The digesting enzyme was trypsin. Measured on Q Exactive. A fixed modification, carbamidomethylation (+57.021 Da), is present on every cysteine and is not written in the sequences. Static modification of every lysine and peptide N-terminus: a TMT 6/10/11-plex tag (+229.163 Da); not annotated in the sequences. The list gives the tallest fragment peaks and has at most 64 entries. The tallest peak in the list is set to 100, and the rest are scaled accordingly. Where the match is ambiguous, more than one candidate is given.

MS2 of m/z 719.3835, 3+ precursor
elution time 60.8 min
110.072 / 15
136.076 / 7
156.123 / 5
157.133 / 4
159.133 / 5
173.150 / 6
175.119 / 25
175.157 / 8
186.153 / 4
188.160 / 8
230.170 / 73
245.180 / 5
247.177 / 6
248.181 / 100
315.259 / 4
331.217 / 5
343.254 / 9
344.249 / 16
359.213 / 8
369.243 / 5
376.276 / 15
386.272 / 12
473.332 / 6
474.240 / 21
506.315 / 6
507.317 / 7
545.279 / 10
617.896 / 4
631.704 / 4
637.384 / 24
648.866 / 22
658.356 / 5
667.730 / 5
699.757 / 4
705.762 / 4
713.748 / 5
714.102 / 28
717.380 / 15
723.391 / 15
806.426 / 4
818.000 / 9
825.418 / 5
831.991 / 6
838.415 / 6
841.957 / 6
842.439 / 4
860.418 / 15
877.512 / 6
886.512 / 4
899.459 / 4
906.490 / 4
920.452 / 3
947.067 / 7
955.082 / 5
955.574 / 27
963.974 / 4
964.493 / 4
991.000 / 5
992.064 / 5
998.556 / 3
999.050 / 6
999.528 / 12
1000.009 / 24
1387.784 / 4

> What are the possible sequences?
EDALSDTKDSEMK
Posterior probability: 99%

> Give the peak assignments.
376.276 y1; 507.317 y2; 723.391 y4; 838.415 y5; 648.866 y7^2+; 841.957 y11^2+; 359.213 b1; 474.240 b2; 545.279 b3; 658.356 b4; 860.418 b6; 717.380 b9^2+; 825.418 b11^2+; 331.217 a1; 230.170 cleaved tag